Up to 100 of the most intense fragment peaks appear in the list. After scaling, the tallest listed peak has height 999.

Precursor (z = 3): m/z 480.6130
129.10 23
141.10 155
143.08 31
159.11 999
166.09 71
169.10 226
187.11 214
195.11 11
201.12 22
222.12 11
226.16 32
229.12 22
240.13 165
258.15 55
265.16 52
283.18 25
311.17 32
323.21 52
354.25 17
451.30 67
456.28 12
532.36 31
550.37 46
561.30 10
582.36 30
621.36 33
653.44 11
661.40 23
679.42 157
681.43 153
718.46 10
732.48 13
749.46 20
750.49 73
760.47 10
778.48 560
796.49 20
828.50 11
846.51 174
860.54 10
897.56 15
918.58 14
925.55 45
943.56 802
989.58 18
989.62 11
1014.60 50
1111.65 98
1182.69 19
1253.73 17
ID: SVAAPAPPKKVEVF
P(correct): 0.99
PTMs: none
Share of listed intensity explained: 78%
Cleavages seen: 10 of 13
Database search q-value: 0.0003
Taxon: Caenorhabditis elegans
Order not fixed by the main ion series: S1-V2, K10-E12
Identified fragments:
143.08	internal AA
159.11	a(2)
166.09	y(1)
169.10	b(2)-H2O
187.11	b(2)
195.11	internal PP
201.12	internal VE-CO
226.16	internal PK
229.12	internal VE
240.13	b(3)-H2O
258.15	b(3)
265.16	y(2)
311.17	b(4)-H2O
323.21	internal PPK
354.25	internal PKK
451.30	internal PPKK
456.28	internal KVEV
550.37	internal PPKKV
582.36	internal PKKVE
621.36	y(5)
679.42	internal PPKKVE
681.43	internal PKKVEV
749.46	y(6)
828.50	y(7)-H2O
846.51	y(7)
925.55	y(8)-H2O
943.56	y(8)
1014.60	y(9)
1111.65	y(10)
1182.69	y(11)
1253.73	y(12)

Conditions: Biological source: Caenorhabditis elegans. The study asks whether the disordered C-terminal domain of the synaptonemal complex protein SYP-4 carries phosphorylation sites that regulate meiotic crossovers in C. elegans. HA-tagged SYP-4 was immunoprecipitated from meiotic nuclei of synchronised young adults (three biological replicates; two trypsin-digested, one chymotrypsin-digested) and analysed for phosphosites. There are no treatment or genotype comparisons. Recorded for this sample: strain: syp-4::ha(ie29); gfp::cosa-1(meIs8); genotype: HA-tagged SYP-4, GFP-tagged COSA-1; material: meiotic nuclei from germline; time: young adult (48 hours after L1); medium: peptone-enriched nematode growth medium with E. coli OP50; treatment: bait: anti-HA antibody (SYP-4::HA); extract: anti-HA immunoprecipitation, in-gel digestion. Protein digestion was performed with chymotrypsin.